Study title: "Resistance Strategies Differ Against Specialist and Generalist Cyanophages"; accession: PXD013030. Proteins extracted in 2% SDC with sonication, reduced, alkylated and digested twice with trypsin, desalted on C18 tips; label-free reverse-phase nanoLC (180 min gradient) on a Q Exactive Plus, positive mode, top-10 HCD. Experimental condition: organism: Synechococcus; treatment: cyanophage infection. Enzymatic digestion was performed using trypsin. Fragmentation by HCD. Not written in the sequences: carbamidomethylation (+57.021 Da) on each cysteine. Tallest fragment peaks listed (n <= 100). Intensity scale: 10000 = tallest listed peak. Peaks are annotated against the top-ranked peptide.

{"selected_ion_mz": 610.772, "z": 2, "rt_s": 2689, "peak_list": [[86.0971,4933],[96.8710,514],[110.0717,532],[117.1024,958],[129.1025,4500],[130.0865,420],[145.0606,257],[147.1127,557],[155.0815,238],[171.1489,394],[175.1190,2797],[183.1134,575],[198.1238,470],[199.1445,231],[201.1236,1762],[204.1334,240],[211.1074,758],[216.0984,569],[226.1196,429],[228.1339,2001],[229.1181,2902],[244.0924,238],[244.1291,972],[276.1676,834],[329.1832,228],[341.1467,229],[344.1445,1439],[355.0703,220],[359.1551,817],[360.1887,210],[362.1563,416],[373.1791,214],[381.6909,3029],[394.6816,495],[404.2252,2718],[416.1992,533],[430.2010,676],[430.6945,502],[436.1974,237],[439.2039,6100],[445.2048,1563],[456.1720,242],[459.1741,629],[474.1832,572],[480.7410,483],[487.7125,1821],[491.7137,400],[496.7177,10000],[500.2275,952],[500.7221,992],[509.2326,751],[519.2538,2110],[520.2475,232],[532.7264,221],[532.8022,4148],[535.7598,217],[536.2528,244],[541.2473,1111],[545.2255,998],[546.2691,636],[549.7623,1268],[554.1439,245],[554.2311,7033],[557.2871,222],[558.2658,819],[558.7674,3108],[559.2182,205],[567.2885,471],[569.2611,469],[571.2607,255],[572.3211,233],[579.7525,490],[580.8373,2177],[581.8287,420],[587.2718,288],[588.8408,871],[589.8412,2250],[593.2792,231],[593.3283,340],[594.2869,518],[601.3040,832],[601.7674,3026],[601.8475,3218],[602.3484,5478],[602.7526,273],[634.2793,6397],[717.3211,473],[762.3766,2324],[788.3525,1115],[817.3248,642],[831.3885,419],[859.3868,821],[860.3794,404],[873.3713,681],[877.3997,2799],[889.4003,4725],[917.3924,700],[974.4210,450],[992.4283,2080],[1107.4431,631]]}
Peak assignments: y1 +R (175.1190) | y2 +T (276.1676) | y3 +Q (404.2252) | y4 +D (519.2538) | y5 +D (634.2793) | y6 +K (762.3766) | y6^2 (381.6909) | y7 +N[Deamidated] (877.3997) | y7^2 (439.2039) | y8 +D (992.4283) | y8^2 (496.7177) | y9^2 +D (554.2311) | b2 +LD (229.1181) | b3 +D (344.1445) | b4 +N[Deamidated] (459.1741) | b5 +K (587.2718) | b7 +DD (817.3248) | y6-NH3^2 (373.1791) | y7-H2O (859.3868) | y7-NH3 (860.3794) | y7-H2O^2 (430.2010) | y7-NH3^2 (430.6945) | y8-H2O (974.4210) | y8-H2O^2 (487.7125) | y9-H2O^2 (545.2255) | b2-H2O (211.1074) | b5-H2O (569.2611) | a2 (201.1236) | p-H2O^2 (601.7674) | DQ-CO internal (216.0984) | DQ internal (244.0924) | N[Deamidated]K internal (244.1291) | DN[Deamidated]K internal (359.1551) | DDN[Deamidated]K internal (474.1832) | immonium L/I (86.0971)
Shortlist:
  LDDN[Deamidated]KDDQTR	confident
Modifications: deamidation on N4; Formula: C47H77N15O23; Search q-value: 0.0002; Observed mass: 1219.529 Da